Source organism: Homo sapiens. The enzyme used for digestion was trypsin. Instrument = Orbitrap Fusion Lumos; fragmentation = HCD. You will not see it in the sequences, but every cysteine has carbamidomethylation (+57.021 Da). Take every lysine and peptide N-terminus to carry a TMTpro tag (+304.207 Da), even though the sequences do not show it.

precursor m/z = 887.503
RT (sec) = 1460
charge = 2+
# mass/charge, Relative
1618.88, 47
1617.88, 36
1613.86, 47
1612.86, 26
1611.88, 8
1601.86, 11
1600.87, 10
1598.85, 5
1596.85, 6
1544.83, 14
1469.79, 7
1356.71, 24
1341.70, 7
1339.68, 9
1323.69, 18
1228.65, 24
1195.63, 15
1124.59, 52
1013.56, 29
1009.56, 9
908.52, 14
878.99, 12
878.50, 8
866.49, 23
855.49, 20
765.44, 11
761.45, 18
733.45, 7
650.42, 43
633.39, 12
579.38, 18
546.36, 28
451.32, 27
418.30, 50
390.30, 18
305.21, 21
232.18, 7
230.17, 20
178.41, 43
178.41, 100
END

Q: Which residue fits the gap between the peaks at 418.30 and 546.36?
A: gap=128.06; residue=glutamine (Q); residue mass=128.06

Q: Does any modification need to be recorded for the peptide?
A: No, none.

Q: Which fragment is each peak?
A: y1 +K at 451.32, y2 +Q at 579.38, y3 +A at 650.42, y4 +D at 765.44, y5 +T at 866.49, y6 +F at 1013.56, y8 +SQ at 1228.65, y9 +Q at 1356.71, b1 +I at 418.30, b2 +Q at 546.36, b3 +S at 633.39, b4 +Q at 761.45, b5 +F at 908.52, b6 +T at 1009.56, b7 +D at 1124.59, b8 +A at 1195.63, b9 +Q at 1323.69, y9-17 at 1339.68, a1 at 390.30, a4 at 733.45, parent-18^2 at 878.50, parent-17^2 at 878.99, whole tag at 305.21

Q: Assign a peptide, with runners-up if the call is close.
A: IQSQFTDAQK (very high, 99%)